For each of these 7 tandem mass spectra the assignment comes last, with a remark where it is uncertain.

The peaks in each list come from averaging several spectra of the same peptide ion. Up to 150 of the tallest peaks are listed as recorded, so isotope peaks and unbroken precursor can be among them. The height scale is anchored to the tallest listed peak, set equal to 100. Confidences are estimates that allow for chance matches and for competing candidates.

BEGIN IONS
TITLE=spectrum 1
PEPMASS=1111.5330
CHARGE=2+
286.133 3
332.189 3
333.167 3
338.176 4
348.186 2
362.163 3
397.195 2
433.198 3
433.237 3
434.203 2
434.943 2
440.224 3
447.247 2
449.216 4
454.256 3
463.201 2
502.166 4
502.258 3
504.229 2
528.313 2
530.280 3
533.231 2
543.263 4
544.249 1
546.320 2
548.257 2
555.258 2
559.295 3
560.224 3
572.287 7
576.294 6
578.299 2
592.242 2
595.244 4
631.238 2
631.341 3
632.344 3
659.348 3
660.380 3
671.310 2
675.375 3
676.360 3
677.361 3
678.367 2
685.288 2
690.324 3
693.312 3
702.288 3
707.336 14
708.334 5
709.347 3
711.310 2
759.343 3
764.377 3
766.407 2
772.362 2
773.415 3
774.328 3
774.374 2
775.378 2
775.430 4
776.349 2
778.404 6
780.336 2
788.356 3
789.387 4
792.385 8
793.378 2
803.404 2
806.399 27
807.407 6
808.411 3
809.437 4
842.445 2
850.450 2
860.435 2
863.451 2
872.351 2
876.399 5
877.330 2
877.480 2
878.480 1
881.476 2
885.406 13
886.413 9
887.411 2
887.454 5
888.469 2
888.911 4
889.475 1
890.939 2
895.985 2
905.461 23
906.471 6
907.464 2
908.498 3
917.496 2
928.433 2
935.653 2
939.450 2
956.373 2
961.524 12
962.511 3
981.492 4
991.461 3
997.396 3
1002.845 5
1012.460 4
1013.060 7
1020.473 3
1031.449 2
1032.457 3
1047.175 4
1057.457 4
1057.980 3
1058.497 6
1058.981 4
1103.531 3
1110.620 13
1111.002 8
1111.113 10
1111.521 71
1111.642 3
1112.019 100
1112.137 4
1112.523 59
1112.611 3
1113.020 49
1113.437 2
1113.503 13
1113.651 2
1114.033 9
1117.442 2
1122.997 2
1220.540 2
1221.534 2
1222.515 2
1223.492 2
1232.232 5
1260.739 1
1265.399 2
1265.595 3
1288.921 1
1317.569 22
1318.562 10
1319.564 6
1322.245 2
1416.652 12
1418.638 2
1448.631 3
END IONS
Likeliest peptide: LSFVEMVVPYGDPSEPHYR (99%)
Assignments: 338.176 is y2 | 348.186 is b3 | 447.247 is b4 | 555.258 is y4-NH3 | 572.287 is y4 | 576.294 is b5 | 707.336 is b6 | 708.334 is b6 isotope | 709.347 is b6 2nd isotope | 778.404 is a7 | 788.356 is y6 | 806.399 is b7 | 807.407 is b7 isotope | 808.411 is b7 2nd isotope | 877.480 is a8 | 878.480 is a8 isotope | 885.406 is y7 | 886.413 is y7 isotope | 887.411 is y7 2nd isotope | 887.454 is b8-H2O | 888.469 is b8-H2O isotope | 889.475 is b8-H2O 2nd isotope | 905.461 is b8 | 906.471 is b8 isotope | 907.464 is b8 2nd isotope | 1057.457 is y9 | 1111.521 is prec++ | 1112.019 is prec++ isotope | 1112.523 is prec++ 2nd isotope | 1113.020 is prec++ 3rd isotope | 1317.569 is y11 | 1318.562 is y11 isotope | 1319.564 is y11 2nd isotope | 1416.652 is y12

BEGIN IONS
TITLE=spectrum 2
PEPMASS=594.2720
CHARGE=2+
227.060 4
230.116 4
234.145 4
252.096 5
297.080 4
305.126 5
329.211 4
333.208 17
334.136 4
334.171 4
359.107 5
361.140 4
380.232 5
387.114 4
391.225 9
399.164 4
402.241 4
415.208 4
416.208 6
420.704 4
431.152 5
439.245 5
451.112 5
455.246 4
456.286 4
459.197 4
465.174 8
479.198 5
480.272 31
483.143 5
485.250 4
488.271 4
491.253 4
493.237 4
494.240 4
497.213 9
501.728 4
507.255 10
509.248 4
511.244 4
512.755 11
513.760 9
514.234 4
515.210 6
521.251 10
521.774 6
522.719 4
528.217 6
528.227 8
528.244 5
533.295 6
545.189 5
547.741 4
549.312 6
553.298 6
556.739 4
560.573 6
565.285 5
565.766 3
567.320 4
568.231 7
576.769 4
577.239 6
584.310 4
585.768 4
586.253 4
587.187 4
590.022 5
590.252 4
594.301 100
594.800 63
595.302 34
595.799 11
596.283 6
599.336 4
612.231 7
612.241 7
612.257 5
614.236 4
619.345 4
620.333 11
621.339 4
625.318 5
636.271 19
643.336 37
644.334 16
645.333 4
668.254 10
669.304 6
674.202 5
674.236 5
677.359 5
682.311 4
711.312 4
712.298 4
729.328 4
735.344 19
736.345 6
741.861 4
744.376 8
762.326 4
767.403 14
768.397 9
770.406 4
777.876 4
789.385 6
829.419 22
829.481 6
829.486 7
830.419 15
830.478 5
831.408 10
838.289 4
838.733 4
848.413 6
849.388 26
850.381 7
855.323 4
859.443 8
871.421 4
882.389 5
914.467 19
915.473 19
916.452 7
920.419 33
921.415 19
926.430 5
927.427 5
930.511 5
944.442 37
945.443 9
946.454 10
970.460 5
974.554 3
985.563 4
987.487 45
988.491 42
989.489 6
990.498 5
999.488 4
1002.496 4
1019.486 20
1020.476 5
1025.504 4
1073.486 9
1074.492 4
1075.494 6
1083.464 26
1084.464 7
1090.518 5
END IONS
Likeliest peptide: NEDWYFVSK (99%)
Assignments: 227.060 is b2-NH3 | 234.145 is y2 | 333.208 is y3 | 334.171 is internal FVS | 359.107 is b3 | 415.208 is y6++ | 431.152 is internal EDW | 465.174 is internal DWY | 480.272 is y4 | 497.213 is internal WYF | 528.244 is y8-H2O++ | 545.189 is b4 | 585.768 is prec-NH3++ | 596.283 is internal WYFV | 612.241 is internal DWYF | 625.318 is y5-H2O | 643.336 is y5 | 644.334 is y5 isotope | 645.333 is y5 2nd isotope | 829.419 is y6 | 830.419 is y6 isotope | 831.408 is y6 2nd isotope | 838.289 is b6-NH3 | 855.323 is b6 | 926.430 is y7-H2O | 927.427 is y7-NH3 | 944.442 is y7 | 945.443 is y7 isotope | 946.454 is y7 2nd isotope | 1073.486 is y8 | 1074.492 is y8 isotope

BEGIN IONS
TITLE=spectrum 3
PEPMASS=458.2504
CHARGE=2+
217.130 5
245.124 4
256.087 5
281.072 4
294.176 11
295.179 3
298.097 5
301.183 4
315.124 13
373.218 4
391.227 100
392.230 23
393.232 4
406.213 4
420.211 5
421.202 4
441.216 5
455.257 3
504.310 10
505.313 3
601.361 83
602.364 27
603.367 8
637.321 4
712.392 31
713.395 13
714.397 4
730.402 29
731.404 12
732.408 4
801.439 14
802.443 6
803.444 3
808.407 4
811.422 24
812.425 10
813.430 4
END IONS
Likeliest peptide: NAEPIPFK (99%)
Assignments: 217.130 is internal PF-CO | 245.124 is internal PF | 294.176 is y2 | 295.179 is y2 isotope | 298.097 is b3-NH3 | 301.183 is y5++ | 315.124 is b3 | 373.218 is y3-H2O | 391.227 is y3 | 392.230 is y3 isotope | 393.232 is y3 2nd isotope | 455.257 is internal PIPF | 504.310 is y4 | 505.313 is y4 isotope | 601.361 is y5 | 602.364 is y5 isotope | 603.367 is y5 2nd isotope | 712.392 is y6-H2O | 713.395 is y6-H2O isotope | 714.397 is y6-H2O 2nd isotope | 730.402 is y6 | 731.404 is y6 isotope | 732.408 is y6 2nd isotope | 801.439 is y7 | 802.443 is y7 isotope | 803.444 is y7 2nd isotope

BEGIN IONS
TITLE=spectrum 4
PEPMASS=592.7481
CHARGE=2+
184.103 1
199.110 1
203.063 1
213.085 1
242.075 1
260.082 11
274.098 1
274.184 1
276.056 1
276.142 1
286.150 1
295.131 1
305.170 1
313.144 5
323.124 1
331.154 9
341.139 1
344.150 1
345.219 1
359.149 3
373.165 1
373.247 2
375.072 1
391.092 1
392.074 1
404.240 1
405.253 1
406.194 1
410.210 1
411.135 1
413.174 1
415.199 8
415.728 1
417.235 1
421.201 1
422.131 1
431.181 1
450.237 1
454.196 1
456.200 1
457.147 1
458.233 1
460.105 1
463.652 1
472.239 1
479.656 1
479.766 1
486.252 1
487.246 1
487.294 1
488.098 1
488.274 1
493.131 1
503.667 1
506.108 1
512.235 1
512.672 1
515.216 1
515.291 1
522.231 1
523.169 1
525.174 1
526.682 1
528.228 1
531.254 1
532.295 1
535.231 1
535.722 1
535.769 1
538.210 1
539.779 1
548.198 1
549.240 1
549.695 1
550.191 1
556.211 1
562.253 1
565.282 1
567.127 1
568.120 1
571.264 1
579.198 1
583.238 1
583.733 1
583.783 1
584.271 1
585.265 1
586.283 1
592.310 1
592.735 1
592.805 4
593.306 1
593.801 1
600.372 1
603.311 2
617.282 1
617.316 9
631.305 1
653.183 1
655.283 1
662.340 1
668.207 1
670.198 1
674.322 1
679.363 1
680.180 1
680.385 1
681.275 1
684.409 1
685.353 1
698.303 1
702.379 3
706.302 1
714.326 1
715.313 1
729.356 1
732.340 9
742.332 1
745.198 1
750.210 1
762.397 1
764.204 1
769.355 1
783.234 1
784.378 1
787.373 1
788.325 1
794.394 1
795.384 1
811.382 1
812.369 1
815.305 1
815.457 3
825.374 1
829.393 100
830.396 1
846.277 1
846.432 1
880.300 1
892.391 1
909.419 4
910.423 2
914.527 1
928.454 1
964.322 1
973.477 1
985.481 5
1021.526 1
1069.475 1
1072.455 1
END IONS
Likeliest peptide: N(deam)C(cam)DDFQVTGK (60%)
Assignments: 276.056 is b2 | 305.170 is y3 | 391.092 is b3 | 404.240 is y4 | 488.098 is b4-H2O | 506.108 is b4 | 515.291 is y5-NH3 | 532.295 is y5 | 535.231 is y9++ | 583.733 is prec-H2O++ | 653.183 is b5 | 662.340 is y6-NH3 | 679.363 is y6 | 764.204 is b6-NH3 | 794.394 is y7 | 795.384 is y7 isotope | 880.300 is b7 | 892.391 is y8-NH3 | 909.419 is y8 | 910.423 is y8 isotope | 964.322 is b8-NH3 | 1069.475 is y9

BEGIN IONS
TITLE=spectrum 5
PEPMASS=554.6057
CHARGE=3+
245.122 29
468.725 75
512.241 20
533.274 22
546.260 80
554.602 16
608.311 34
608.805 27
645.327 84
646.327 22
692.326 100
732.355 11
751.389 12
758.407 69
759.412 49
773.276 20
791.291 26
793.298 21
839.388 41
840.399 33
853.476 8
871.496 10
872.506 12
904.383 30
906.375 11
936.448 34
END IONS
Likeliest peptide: (ac)-M(ox)EKPC(cam)SLLVHFDK (90%)
Assignments: 533.274 is prec-CH4SO+++ | 546.260 is y4 | 554.602 is prec+++ | 608.311 is y10++ | 608.805 is y10++ isotope | 645.327 is y5 | 646.327 is y5 isotope | 692.326 is b11-NH3++ | 758.407 is y6 | 759.412 is y6 isotope | 773.276 is b6-H2O | 791.291 is b6 | 853.476 is y7-H2O | 871.496 is y7 | 904.383 is b7

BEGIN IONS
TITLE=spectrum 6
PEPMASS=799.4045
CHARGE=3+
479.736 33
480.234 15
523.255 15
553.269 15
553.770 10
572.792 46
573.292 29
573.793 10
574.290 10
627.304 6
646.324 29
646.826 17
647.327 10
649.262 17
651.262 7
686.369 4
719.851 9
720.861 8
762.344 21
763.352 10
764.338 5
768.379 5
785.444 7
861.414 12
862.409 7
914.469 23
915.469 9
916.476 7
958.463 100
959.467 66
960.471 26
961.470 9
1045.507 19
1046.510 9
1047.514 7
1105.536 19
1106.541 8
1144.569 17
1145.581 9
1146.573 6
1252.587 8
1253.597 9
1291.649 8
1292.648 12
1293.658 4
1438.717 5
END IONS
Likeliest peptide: LSEKDIVEMVFFPVINEAC(cam)R (99%)
Assignments: 479.736 is y8++ | 480.234 is y8++ isotope | 523.255 is b9++ | 553.269 is y9++ | 553.770 is y9++ isotope | 572.792 is b10++ | 573.292 is b10++ isotope | 573.793 is b10++ 2nd isotope | 574.290 is b10++ 3rd isotope | 646.324 is b11++ | 646.826 is b11++ isotope | 647.327 is b11++ 2nd isotope | 649.262 is y5 | 686.369 is b6 | 719.851 is b12++ | 762.344 is y6 | 763.352 is y6 isotope | 768.379 is b13++ | 785.444 is b7 | 861.414 is y7 | 862.409 is y7 isotope | 914.469 is b8 | 915.469 is b8 isotope | 916.476 is b8 2nd isotope | 958.463 is y8 | 959.467 is y8 isotope | 960.471 is y8 2nd isotope | 961.470 is y8 3rd isotope | 1045.507 is b9 | 1046.510 is b9 isotope | 1047.514 is b9 2nd isotope | 1105.536 is y9 | 1106.541 is y9 isotope | 1144.569 is b10 | 1145.581 is b10 isotope | 1146.573 is b10 2nd isotope | 1252.587 is y10 | 1253.597 is y10 isotope | 1291.649 is b11 | 1292.648 is b11 isotope | 1293.658 is b11 2nd isotope | 1438.717 is b12

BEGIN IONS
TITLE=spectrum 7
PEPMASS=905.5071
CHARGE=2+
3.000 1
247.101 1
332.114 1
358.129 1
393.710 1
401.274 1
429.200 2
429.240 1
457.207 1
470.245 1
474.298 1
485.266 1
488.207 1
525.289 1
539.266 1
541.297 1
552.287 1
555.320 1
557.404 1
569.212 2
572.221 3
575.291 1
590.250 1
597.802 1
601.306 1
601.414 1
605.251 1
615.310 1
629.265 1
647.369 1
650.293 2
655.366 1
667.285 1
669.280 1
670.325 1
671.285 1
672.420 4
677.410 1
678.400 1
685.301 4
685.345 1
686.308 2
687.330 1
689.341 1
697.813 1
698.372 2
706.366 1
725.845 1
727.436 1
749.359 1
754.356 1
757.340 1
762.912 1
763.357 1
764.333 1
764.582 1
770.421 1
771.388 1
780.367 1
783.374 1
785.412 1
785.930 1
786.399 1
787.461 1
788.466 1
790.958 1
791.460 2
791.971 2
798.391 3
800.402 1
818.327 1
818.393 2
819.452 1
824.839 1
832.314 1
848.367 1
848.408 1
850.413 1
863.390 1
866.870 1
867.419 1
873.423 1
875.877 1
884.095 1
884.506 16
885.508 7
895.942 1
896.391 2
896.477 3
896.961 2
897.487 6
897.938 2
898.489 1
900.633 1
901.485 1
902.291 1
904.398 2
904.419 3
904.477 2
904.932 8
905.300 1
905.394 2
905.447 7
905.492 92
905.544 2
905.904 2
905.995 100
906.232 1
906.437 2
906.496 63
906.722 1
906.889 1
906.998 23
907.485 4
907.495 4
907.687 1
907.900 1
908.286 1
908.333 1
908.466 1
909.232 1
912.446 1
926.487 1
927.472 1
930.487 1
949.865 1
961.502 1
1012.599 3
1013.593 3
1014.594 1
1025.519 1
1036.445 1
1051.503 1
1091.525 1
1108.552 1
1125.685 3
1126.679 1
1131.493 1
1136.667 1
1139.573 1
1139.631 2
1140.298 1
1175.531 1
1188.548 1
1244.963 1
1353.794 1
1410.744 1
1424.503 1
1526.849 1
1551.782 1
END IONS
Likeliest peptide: NDQVDLLKPN(deam)ATVILR (99%)
Assignments: 358.129 is b3 | 401.274 is y3 | 429.200 is a4 | 457.207 is b4 | 572.221 is b5 | 667.285 is b6-H2O | 672.420 is y6 | 677.410 is y12++ | 685.301 is b6 | 686.308 is b6 isotope | 770.421 is y7-NH3 | 780.367 is b7-H2O | 787.461 is y7 | 790.958 is y14++ | 798.391 is b7 | 884.506 is y8 | 885.508 is y8 isotope | 896.477 is prec-H2O++ | 896.961 is prec-NH3++ | 898.489 is a8 | 905.492 is prec++ | 905.995 is prec++ isotope | 906.496 is prec++ 2nd isotope | 906.998 is prec++ 3rd isotope | 908.466 is b8-H2O | 926.487 is b8 | 1012.599 is y9 | 1013.593 is y9 isotope | 1014.594 is y9 2nd isotope | 1125.685 is y10 | 1126.679 is y10 isotope | 1353.794 is y12

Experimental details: Sample origin: Zea mays. Spectra were acquired by CID fragmentation.